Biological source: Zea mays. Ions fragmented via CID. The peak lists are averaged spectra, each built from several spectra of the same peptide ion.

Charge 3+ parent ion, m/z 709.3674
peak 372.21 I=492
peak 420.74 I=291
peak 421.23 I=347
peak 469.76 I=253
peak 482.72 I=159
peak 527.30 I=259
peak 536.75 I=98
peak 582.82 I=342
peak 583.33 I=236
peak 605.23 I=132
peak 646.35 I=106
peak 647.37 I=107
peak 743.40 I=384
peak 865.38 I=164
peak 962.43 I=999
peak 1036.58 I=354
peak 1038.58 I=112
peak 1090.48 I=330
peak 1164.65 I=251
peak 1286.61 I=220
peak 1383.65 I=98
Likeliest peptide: TRPPPPPPPVQPSADSSGVDK (90%)
Modified residues: none
Formula: C93H148N26O31
Theoretical neutral mass: 2125.0804 Da
Share of listed intensity explained: 76%
Cleavages seen: 6 of 20
Residues whose order the peaks leave open: T1-P6, P9-V10, S13-K21
Marked peaks:
865.38 y9
962.43 y10
1090.48 y11
1286.61 y13
1383.65 y14
646.35 b6
743.40 b7
372.21 b7++
420.74 b8++
1036.58 b10
1164.65 b11
582.82 b11++
536.75 y11-H2O++
583.33 b11++ M+1